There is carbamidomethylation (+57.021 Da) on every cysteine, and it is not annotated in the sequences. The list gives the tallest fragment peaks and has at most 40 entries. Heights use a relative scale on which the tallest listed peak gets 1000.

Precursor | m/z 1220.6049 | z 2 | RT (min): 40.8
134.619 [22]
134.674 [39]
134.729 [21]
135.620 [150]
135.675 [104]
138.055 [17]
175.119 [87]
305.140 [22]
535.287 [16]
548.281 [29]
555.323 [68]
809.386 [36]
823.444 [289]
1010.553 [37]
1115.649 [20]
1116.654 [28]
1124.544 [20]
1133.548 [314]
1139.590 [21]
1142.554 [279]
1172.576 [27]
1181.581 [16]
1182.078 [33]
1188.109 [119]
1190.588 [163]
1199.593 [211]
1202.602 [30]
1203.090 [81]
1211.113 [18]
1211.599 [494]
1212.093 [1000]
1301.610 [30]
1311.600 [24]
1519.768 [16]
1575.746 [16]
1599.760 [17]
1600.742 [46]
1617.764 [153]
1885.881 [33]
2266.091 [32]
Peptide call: RVAVEAPMREEYADFKPFER
Match confidence: strong
Alternative assignments: nothing close
Molecular formula: C109H166N30O32S
Cleavages seen: 8 of 19
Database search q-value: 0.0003
Protein's organism: Homo sapiens
Precursor neutral mass: 2439.195 Da
Order not fixed by the main ion series: V2-E5, A6-R9, Y12-D14, F15-K16, P17-E19
Peak assignments: y1 at 175.12 | y4 at 548.28 | y6 at 823.44 | y9 at 1172.58 | y10 at 1301.61 | y15 at 1885.88 | y19(2+) at 1142.55 | b5 at 555.32 | b9 at 1010.55 | b10 at 1139.59 | b14 at 1617.76 | b14(2+) at 809.39 | b19 at 2266.09 | b19(2+) at 1133.55 | b14-H2O at 1599.76 | b14-NH3 at 1600.74 | b19-H2O(2+) at 1124.54 | p-H2O(2+) at 1211.60 | p-NH3(2+) at 1212.09

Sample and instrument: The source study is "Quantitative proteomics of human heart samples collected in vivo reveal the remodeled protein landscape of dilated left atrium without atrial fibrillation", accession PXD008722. Taxon: Homo sapiens. The digestion used trypsin. For these measurements the instrument was Q Exactive and fragmentation was done by HCD.